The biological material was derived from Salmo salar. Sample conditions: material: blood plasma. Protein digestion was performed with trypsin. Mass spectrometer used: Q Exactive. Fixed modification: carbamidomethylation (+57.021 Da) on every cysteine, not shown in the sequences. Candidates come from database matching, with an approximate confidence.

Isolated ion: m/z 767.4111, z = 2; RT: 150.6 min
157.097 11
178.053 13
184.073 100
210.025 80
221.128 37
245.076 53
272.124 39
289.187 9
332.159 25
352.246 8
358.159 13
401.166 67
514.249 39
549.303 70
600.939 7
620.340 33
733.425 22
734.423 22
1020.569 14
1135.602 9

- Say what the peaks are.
  289.187: y3; 549.303: y5; 620.340: y6; 733.425: y7; 1020.569: y10; 157.097: b1; 272.124: b2; 401.166: b3; 514.249: b4; 245.076: internal DE; 332.159: internal APY; 358.159: internal DEL

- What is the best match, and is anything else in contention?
  - (+43.01)-IDELSSLIAPYAAK	90%

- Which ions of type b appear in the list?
  b1, b2, b3 and b4.